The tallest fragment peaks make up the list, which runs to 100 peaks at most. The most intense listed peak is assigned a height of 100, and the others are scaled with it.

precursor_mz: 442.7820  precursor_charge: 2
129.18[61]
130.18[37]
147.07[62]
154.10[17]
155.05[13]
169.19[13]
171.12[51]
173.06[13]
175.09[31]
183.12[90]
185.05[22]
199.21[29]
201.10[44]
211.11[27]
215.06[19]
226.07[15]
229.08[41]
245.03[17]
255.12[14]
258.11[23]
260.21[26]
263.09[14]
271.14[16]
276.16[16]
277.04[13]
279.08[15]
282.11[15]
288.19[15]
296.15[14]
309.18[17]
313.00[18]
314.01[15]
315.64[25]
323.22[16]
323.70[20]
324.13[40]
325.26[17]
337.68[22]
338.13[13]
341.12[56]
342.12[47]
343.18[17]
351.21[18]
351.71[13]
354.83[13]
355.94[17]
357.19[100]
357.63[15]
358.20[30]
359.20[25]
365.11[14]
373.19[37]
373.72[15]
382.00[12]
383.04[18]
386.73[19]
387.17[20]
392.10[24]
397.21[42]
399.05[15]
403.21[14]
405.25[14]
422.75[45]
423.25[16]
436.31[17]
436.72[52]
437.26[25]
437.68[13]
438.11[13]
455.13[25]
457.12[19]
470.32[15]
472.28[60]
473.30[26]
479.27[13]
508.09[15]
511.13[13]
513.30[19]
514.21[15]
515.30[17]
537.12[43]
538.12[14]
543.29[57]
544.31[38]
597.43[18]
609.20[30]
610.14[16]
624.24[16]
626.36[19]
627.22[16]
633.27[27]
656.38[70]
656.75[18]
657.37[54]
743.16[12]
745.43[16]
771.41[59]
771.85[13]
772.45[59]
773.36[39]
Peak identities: 175.09 is y1 | 201.10 is a2 | 211.11 is b2-H2O | 229.08 is b2 | 271.14 is y2-NH3 | 288.19 is y2 | 324.13 is b3-H2O | 359.20 is y3 | 472.28 is y4 | 473.30 is y4 isotope | 543.29 is y5 | 656.38 is y6 | 771.41 is y7
Proposed peptide: IDLALALR
Chance of being right: 0.99
Modifications: none | Formula: C40H73N11O11 | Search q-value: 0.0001 | Protein match: Biotin synthase (bioB, Q10YQ3) | Location: 254-261 | Stretches of unproven order: none

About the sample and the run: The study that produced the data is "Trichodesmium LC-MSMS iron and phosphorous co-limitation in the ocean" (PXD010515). This one is from Trichodesmium erythraeum IMS101. Sample conditions: strain: IMS101. Cleaved with trypsin. Acquired on Orbitrap Fusion. Fragment masses are of low resolution, good to about 0.5 m/z.